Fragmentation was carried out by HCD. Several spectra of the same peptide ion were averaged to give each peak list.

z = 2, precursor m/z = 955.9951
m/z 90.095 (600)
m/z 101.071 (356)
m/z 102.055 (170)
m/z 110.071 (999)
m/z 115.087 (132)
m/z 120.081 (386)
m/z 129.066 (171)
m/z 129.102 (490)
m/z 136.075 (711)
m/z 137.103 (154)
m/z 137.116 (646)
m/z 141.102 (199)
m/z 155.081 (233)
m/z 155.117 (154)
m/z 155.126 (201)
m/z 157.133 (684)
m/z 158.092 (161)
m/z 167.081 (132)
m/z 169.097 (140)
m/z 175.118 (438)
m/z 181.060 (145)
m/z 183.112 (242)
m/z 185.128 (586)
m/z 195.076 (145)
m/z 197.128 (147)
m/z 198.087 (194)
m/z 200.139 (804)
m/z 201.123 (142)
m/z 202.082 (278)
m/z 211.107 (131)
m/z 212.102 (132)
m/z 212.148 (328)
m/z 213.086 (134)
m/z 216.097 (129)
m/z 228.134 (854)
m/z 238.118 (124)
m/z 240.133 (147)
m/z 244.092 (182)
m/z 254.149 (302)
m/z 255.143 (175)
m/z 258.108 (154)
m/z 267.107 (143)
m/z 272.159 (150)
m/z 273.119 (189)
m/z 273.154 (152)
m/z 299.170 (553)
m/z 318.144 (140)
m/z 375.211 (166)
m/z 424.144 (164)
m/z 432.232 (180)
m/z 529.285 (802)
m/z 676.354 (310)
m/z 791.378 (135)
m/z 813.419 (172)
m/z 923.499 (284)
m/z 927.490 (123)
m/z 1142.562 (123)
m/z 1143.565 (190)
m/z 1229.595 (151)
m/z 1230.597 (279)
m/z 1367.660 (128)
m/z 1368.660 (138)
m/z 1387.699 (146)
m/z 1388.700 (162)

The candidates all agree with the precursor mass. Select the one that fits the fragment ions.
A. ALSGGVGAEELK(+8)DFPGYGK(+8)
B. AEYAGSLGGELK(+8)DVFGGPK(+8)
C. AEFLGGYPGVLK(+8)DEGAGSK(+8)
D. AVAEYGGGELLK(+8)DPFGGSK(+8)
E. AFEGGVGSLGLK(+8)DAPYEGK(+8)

The answer is ALSGGVGAEELK(+8)DFPGYGK(+8), option A. Count of matched b and y ions: 10 for A, 1 for B, 2 for C, 2 for D and 3 for E.

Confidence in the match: 99%
Fragment annotation: immonium E = 102.055, immonium F = 120.081, immonium Y = 136.075, y1-H2O = 137.116, y1 = 155.126, a2 = 157.133, b2 = 185.128, int SGG = 202.082, y2 = 212.148, int VGA = 228.134, b3-H2O = 254.149, int GAE = 258.108, b3 = 272.159, int PGY = 318.144, y3 = 375.211, y4 = 432.232, y5 = 529.285, y6 = 676.354, y7 = 791.378, y8 = 927.490